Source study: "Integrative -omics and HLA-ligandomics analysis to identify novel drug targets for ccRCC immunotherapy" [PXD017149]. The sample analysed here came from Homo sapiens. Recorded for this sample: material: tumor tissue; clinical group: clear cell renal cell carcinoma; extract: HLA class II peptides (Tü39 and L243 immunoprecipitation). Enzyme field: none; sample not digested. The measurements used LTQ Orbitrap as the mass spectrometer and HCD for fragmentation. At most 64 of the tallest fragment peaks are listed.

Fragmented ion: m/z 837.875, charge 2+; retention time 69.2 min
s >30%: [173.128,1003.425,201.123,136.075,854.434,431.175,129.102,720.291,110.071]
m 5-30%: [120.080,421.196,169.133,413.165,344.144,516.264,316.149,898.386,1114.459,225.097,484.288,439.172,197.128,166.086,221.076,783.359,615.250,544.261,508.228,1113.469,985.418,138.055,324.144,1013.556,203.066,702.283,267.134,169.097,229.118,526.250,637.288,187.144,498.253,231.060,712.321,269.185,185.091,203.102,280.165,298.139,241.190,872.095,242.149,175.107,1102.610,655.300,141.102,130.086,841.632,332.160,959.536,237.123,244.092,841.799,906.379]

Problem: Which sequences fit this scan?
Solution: SLDDLQPWHSFGADS
Chance of being right: 0.99

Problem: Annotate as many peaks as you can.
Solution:
173.128,a2
1003.425,y9
201.123,b2
431.175,b4
720.291,y7
110.071,imm. H
120.080,imm. F
421.196,PWH internal
413.165,b4-H2O
344.144,LDD internal
516.264,a5
316.149,b3
1114.459,y10-NH3
225.097,HS internal
221.076,y2
544.261,b5
508.228,PWHS internal
1113.469,y10-H2O
985.418,y9-H2O
324.144,WH internal
203.066,y2-H2O
702.283,y7-H2O
229.118,LD internal
526.250,b5-H2O
231.060,DD internal
712.321,PWHSFG internal
298.139,b3-H2O
242.149,LQ internal
655.300,PWHSF internal
244.092,GAD internal
906.379,y8

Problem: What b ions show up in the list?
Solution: b2, b3, b4 and b5.

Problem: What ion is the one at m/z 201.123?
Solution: That's b2 at m/z 201.123, in other words the first 2 residues (SL), charge 1+.